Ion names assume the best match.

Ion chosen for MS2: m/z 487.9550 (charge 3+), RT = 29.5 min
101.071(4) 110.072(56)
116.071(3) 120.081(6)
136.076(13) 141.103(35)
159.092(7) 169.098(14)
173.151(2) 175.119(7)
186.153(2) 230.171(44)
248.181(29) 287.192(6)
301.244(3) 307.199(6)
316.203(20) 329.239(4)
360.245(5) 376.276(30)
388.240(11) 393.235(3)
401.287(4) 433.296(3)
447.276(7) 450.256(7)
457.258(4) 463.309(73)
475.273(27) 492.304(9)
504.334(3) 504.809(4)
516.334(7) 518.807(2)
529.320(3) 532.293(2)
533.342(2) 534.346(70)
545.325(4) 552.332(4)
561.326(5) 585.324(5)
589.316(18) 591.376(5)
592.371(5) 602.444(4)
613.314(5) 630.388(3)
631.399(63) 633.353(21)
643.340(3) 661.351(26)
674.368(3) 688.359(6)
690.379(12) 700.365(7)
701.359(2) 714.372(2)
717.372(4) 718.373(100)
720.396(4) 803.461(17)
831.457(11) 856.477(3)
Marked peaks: 376.28 (y1 +K(tmt)), 463.31 (y2 +S), 534.35 (y3 +A), 631.40 (y4 +P), 316.20 (y4^2), 287.19 (b1 +(tmt)-G), 388.24 (b2 +T), 475.27 (b3 +S), 661.35 (b4 +W), 718.37 (b5 +G), 831.46 (b6 +L), 516.33 (y3-18), 307.20 (y4-18^2), 457.26 (b3-18), 643.34 (b4-18), 700.37 (b5-18), 360.25 (a2), 447.28 (a3), 633.35 (a4), 690.38 (a5), 803.46 (a6), 141.10 (int(PA-28)), 169.10 (int(PA)), 159.09 (Imm-W), 230.17 (whole tag)
Peptide candidates:
#1 (tmt)-GTSWGLPASK(tmt) [high]
Monoisotopic mass: 1460.8393 Da; Cleavages seen: 9 of 9; Observed mass: 1460.843 Da; Order not fixed by the main ion series: none

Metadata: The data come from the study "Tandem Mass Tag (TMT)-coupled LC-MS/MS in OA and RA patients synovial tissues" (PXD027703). The sample material stems from Homo sapiens. Experimental condition: run type: fraction series; material: synovial tissue; mixed groups: rheumatoid arthritis pools and osteoarthritis pools; extract: high pH reversed-phase peptide fraction. The sample was digested using trypsin. MS/MS on Q Exactive, fragmentation by HCD.